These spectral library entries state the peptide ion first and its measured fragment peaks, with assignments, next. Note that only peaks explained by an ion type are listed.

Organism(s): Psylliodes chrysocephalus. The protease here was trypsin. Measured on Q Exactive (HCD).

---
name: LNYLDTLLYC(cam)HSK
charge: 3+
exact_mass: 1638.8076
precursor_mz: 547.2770
mz_values: [136.076, 694.297, 807.382, 228.134, 1136.541, 531.234, 211.108, 371.204, 391.198, 312.155, 129.102, 330.165, 920.468, 1021.513, 147.113, 568.773, 200.139, 234.144, 625.317, 392.180, 443.249, 130.086, 461.158, 374.169, 404.193, 511.257, 493.230, 1118.519, 706.844, 720.356, 347.651, 353.191, 702.341, 513.223]
intensity_values: [100, 77, 65, 55, 38, 35, 26, 26, 22, 20, 18, 18, 17, 14, 12, 12, 11, 11, 11, 9, 9, 9, 8, 8, 7, 7, 7, 7, 7, 6, 6, 5, 5, 5]
ann: ["imm(Y)", "y5+", "y6+", "b2+", "y9+", "y4+", "b2-NH3+", "y3+", "b3+", "LDT-H2O internal", "y1-H2O+", "LDT internal", "y7+", "y8+", "y1+", "y9++", "a2+", "y2+", "y10++", "YLD internal", "LDTL internal", "y1-NH3+", "YC(cam)H internal", "b3-NH3+", "y6++", "y8++", "YLDT internal", "y9-H2O+", "y11++", "b6+", "y5++", "y3-H2O+", "b6-H2O+", "y4-H2O+"]
Confidence: secure, 99%

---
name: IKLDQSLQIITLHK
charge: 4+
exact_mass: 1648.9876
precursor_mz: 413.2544
mz_values: [498.303, 129.102, 284.171, 611.388, 147.113, 266.161, 352.198, 685.389, 724.473, 130.086, 418.259, 417.760, 397.255, 926.529, 798.460, 334.188, 667.370, 242.185, 835.495, 343.197, 399.738, 470.296, 306.196, 329.182, 249.655, 909.510, 391.226, 593.379, 357.214]
intensity_values: [100, 71, 61, 54, 35, 31, 29, 28, 24, 21, 21, 20, 19, 17, 14, 13, 13, 11, 10, 9, 9, 9, 9, 9, 5, 5, 5, 4, 4]
ann: ["y4+", "y1-H2O+", "y2+", "y5+", "y1+", "y2-H2O+", "TLH internal", "b6+", "y6+", "y1-NH3+", "y7-NH3++", "y7-H2O++", "y3+", "b8+", "b7+", "b6-H2O++", "b6-H2O+", "b2+", "y7-NH3+", "b6++", "b7++", "b4+", "y5++", "QSL internal", "y4++", "b8-NH3+", "b7-NH3++", "y5-H2O+", "KLD internal"]
Confidence: secure, 99%

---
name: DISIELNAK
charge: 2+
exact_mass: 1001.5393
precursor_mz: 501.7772
mz_values: [201.123, 86.097, 774.434, 229.118, 574.320, 215.139, 147.113, 129.102, 332.192, 445.276, 200.139, 84.081, 687.401, 243.133, 298.140, 316.149, 130.086, 330.163, 315.165, 102.055, 88.040, 218.149, 228.134, 87.056, 186.088, 84.045, 557.296]
intensity_values: [100, 57, 28, 18, 12, 11, 10, 9, 8, 8, 6, 6, 5, 5, 4, 4, 4, 3, 3, 3, 3, 3, 2, 2, 2, 1, 1]
ann: ["a2+", "imm(L/I)", "y7+", "b2+", "y5+", "IE-CO internal", "y1+", "y1-H2O+", "y3+", "y4+", "y2-H2O+", "imm(K-NH3)", "y6+", "IE internal", "b3-H2O+", "b3+", "y1-NH3+", "SIE internal", "y3-NH3+", "imm(E)", "a1+", "y2+", "LN internal", "imm(N)", "NA internal", "imm(E-H2O)", "y5-NH3+"]
Confidence: secure, 99%

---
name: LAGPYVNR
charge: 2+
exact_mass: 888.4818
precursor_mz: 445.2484
mz_values: [86.097, 324.676, 157.133, 185.128, 705.367, 353.187, 551.293, 70.066, 388.230, 127.087, 155.081, 776.406, 289.161, 648.346, 175.119, 242.149, 136.076, 318.144, 101.071, 72.081, 344.675, 276.151, 129.066]
intensity_values: [100, 53, 53, 37, 34, 26, 26, 24, 20, 20, 20, 12, 12, 12, 10, 9, 7, 5, 5, 4, 2, 2, 1]
ann: ["imm(L/I)", "y5++", "a2+", "b2+", "y6+", "y6++", "y4+", "imm(P)", "y3+", "GP-CO internal", "GP internal", "y7+", "y2+", "y5+", "y1+", "b3+", "imm(Y)", "GPY internal", "AG-CO internal", "imm(V)", "y6-NH3++", "y4++", "AG internal"]
Confidence: secure, 99%

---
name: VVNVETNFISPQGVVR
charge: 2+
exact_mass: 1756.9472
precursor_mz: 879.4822
mz_values: [742.421, 313.187, 855.505, 1217.664, 1346.705, 655.389, 1116.616, 1002.574, 214.119, 186.124, 199.144, 412.255, 171.149, 384.260, 343.161, 903.463, 1445.776, 175.119, 442.229, 1329.679, 274.187, 1559.816, 541.302, 1328.693, 430.278, 886.437, 642.350, 756.387, 1200.637, 226.118, 229.118, 885.449, 624.333, 771.414, 492.208, 638.362, 625.322]
intensity_values: [100, 84, 64, 58, 57, 56, 37, 33, 28, 23, 23, 22, 21, 19, 15, 14, 13, 12, 12, 11, 11, 10, 9, 9, 8, 6, 5, 5, 5, 5, 4, 4, 3, 3, 3, 3, 3]
ann: ["y7+", "b3+", "y8+", "y11+", "y12+", "y6+", "y10+", "y9+", "VN internal", "VN-CO internal", "b2+", "b4+", "a2+", "a4+", "NVE internal", "b8+", "y13+", "y1+", "VNVE internal", "y12-NH3+", "y2+", "y14+", "b5+", "b12+", "y4+", "b8-NH3+", "b6+", "b7+", "b11+", "PQ internal", "VE internal", "b8-H2O+", "b6-H2O+", "y14-H2O++", "ETNF internal", "y6-NH3+", "b6-NH3+"]
Confidence: secure, 99%